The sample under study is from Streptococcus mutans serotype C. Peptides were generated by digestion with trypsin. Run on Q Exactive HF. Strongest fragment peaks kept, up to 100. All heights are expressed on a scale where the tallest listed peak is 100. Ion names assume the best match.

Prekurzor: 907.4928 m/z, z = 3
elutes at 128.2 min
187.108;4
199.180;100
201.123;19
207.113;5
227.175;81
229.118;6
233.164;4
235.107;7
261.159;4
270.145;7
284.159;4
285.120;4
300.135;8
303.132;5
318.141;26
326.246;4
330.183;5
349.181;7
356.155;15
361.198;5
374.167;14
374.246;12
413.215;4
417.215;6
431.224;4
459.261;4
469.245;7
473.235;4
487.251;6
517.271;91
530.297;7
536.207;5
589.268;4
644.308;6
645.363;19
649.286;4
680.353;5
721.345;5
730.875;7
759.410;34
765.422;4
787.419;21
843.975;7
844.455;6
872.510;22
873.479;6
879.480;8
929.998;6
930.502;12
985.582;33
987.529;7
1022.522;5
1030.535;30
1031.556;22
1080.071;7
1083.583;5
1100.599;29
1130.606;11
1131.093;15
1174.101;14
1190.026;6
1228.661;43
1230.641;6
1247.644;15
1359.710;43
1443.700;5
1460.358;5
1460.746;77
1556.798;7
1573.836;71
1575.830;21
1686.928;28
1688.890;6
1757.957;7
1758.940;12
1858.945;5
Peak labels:
187.108: VS internal
199.180: a2
201.123: TV internal
207.113: FS-CO internal
227.175: b2
229.118: DL internal
233.164: LF-CO internal
235.107: FS internal
261.159: LF internal
285.120: SNT-H2O internal
303.132: SNT internal
349.181: y3
374.167: SNTA internal
374.246: b3
459.261: ILTM internal
517.271: y5
645.363: y6
680.353: y12²⁺
730.875: y13²⁺
759.410: y7
787.419: y14²⁺
843.975: y15²⁺
844.455: b8-H2O
872.510: y8
879.480: y16²⁺
929.998: y17²⁺
930.502: y17²⁺ iso1
985.582: y9
1030.535: y19²⁺
1080.071: y20²⁺
1083.583: y10-NH3
1100.599: y10
1130.606: y21²⁺
1174.101: y22²⁺
1228.661: y11
1247.644: y23²⁺
1359.710: y12
1443.700: y13-NH3
1460.746: y13
1556.798: y14-NH3
1573.836: y14
1686.928: y15
1757.957: y16
Match: LLFSTVSNTAILTMQDLLNKPASSR, probability 99%
Calculated monoisotopic mass: 2719.4579 Da; Precursor error: -0.5 ppm; Intensity explained: 79%; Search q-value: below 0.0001; Protein: 4-alpha-glucanotransferase (malQ, A0AAX1K2T7); Protein positions: 435-459; Order taken from the database: S7-N8, P21-A22, S23-R25